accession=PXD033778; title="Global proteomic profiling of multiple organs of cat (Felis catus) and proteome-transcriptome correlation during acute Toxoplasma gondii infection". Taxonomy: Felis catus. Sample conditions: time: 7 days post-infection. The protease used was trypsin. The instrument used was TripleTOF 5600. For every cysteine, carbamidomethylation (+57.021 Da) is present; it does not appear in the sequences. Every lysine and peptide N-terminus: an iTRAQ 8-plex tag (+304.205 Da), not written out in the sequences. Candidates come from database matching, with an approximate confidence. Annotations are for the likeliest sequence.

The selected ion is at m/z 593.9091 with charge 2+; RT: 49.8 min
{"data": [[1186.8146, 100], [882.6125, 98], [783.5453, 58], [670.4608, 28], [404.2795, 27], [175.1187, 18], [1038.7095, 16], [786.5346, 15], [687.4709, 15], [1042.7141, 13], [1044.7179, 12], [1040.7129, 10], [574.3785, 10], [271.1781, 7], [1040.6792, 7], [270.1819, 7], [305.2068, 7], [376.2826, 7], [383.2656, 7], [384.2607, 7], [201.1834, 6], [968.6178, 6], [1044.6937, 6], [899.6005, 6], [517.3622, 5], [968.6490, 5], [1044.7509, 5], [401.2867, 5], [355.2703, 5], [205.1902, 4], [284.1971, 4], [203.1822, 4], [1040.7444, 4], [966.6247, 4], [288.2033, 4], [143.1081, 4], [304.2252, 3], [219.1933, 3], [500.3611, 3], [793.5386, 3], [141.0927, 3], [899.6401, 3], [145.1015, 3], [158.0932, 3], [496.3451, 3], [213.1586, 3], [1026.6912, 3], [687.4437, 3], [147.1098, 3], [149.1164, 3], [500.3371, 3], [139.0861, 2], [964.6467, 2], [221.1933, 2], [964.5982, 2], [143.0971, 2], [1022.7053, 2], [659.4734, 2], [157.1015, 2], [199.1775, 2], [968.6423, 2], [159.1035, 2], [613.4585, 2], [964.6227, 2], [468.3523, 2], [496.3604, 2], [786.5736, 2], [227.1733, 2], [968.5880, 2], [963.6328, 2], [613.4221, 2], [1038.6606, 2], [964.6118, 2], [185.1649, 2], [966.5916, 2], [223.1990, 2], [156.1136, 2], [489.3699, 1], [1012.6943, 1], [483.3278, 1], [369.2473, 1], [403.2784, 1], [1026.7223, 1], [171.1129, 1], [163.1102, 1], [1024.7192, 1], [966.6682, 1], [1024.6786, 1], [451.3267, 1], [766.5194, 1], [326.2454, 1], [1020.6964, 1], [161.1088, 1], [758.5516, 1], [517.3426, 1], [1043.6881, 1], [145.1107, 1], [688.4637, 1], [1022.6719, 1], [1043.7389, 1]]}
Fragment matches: 1186.8146 -> parent | 783.5453 -> y(7) | 670.4608 -> y(6) | 404.2795 -> b(1) | 175.1187 -> y(1) | 786.5346 -> b(5) | 687.4709 -> b(4) | 574.3785 -> b(3) | 271.1781 -> y(2)-NH3 | 270.1819 -> internal-GLV | 376.2826 -> a(1) | 383.2656 -> internal-LGLV | 384.2607 -> y(3)-NH3 | 517.3622 -> b(2) | 401.2867 -> y(3) | 284.1971 -> internal-LGL | 288.2033 -> y(2) | 500.3611 -> y(4) | 158.0932 -> y(1)-NH3 | 659.4734 -> a(4) | 489.3699 -> a(2) | 1012.6943 -> b(7) | 483.3278 -> y(4)-NH3 | 766.5194 -> y(7)-NH3 | 326.2454 -> internal-LVL
Best hit: VLGLVLLR
ID confidence: 99%
Mods: only the fixed ones; Formula: C49[13C]7H103N14[15N]O12; Calculated monoisotopic mass: 1185.8116 Da; Intensity explained: 51%; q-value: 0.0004; Precursor neutral mass: 1185.804 Da; Stretches of unproven order: none